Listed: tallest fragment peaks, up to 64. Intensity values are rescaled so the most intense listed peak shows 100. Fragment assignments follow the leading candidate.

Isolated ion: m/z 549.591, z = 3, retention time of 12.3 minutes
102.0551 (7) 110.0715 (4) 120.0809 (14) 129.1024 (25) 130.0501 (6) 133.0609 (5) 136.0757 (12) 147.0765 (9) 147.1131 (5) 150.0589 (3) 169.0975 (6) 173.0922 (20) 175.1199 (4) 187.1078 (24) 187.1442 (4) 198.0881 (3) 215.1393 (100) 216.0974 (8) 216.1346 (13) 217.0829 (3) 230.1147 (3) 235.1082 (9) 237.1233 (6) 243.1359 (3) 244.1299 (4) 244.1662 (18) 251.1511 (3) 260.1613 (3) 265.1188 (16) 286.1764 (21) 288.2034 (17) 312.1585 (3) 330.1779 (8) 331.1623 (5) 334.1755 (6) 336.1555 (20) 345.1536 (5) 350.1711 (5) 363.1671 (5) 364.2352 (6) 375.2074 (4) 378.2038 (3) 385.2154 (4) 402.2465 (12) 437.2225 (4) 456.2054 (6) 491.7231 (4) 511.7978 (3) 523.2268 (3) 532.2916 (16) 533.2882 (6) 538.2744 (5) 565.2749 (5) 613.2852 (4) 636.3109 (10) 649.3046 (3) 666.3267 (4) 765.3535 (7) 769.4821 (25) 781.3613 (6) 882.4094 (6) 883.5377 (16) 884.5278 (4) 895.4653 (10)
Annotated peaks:
| m/z | ion |
|---|---|
| 102.0551 | imm. E |
| 110.0715 | imm. H |
| 129.1024 | y1-H2O |
| 136.0757 | imm. Y |
| 147.1131 | y1 |
| 244.1662 | y2 |
| 375.2074 | y3 |
| 437.2225 | b4 |
| 538.2744 | y4 |
| 565.2749 | b6 |
| 636.3109 | b7 |
| 649.3046 | y5-NH3 |
| 666.3267 | y5 |
| 765.3535 | b8 |
| 781.3613 | y6 |
| 882.4094 | y7 |
First choice: IAHDAGAETDQYMPK
Probability: 0.99
Elemental formula: C70H107N19O25S; Share of listed intensity explained: 20%; Backbone bonds with an ion: 10 of 14; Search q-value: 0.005; From protein: Aminodeoxyfutalosine synthase (mqnE, A0A1M6J679); Precursor neutral mass: 1645.751 Da; Order taken from the database: I1-D4, A5-G6

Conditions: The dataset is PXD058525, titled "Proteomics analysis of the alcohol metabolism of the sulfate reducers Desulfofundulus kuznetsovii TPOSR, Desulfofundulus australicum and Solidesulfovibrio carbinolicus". Sample details: organism: Desulfofundulus kuznetsovii; strain: TPOSR; material: cells; genotype: wild type; treatment: electron donor: lactate (control); dose: 20 mM; time: mid-exponential phase; setting: 55 °C. Proteolysis was carried out with trypsin. The spectra come from Orbitrap Exploris 480, and fragmentation was by HCD.